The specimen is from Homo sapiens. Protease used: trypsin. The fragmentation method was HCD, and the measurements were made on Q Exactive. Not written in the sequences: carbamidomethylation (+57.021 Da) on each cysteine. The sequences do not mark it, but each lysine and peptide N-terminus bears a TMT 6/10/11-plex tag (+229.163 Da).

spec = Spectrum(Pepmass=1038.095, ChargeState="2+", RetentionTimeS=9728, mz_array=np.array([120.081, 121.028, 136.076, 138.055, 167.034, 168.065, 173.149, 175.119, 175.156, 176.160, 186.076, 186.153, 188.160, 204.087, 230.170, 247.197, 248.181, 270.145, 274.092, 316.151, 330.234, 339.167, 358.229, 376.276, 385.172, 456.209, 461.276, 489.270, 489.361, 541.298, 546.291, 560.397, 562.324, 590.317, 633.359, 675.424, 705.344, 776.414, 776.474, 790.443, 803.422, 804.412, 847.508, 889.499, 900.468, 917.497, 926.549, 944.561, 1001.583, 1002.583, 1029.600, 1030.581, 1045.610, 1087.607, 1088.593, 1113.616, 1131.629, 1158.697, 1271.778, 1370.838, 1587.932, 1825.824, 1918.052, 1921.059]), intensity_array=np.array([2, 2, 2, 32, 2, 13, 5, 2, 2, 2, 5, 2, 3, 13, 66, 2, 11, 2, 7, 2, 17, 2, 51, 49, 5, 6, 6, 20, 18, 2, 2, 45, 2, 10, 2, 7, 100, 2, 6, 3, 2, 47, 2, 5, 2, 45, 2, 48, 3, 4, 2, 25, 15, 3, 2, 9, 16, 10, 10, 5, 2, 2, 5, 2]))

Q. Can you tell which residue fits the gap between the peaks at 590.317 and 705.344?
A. Gap of 115.027 observed, consistent with residue mass 115.027 for aspartate (D).

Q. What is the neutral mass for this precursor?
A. With 1.00728 as the proton mass, (m/z − 1.00728) × 2 = 2074.175 Da.

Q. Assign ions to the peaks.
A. y1 376.28; y2 489.36; y3 560.40; y4 675.42; y5 776.47; y6 847.51; y7 944.56; y8 1045.61; y9 1158.70; y10 1271.78; y11 1370.84; b1 358.23; b2 489.27; b3 590.32; b4 705.34; b5 804.41; b6 917.50; b7 1030.58; b8 1131.63; y7-H2O 926.55; b6-NH3 900.47; b8-H2O 1113.62; a1 330.23; a2 461.28; a3 562.32; a5 776.41; a6 889.50; a7 1002.58; int(TPA) 270.15; int(TDV) 316.15; int(PATD) 385.17; int(PATDA) 456.21; intact tag 230.17

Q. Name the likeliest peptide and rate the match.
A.
- QMTDVLLTPATDALK: near certain, 99%